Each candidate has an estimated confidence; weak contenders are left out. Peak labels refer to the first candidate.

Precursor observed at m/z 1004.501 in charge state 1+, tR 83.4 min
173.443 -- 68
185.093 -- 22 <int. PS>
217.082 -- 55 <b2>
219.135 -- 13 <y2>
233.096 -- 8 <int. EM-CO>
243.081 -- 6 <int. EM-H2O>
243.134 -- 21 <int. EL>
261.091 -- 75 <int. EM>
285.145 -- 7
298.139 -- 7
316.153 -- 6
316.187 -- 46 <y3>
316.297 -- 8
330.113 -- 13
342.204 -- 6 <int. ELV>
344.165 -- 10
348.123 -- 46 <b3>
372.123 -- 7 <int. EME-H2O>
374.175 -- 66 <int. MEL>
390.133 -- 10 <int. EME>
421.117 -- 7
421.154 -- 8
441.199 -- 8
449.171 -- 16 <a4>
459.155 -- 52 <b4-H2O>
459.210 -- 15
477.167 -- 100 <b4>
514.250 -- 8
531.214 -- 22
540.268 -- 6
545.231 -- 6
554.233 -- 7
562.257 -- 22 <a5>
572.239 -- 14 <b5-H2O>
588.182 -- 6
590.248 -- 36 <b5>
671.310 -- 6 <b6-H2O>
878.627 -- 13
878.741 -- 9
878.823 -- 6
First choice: SEMELVPSI (firm, 99%)
Modified residues: none
Elemental formula: C43H73N9O16S
Calculated mass: 1003.4896 Da
Share of listed intensity explained: 72%
Bonds covered: 6 of 8
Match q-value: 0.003
Protein match: E3 ubiquitin-protein ligase HERC2 (HERC2, O95714)
Residues: 2694-2702

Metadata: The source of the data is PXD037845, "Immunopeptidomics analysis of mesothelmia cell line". Sampled organism(s): Homo sapiens. Undigested sample; no protease applied. MS used: Orbitrap Fusion.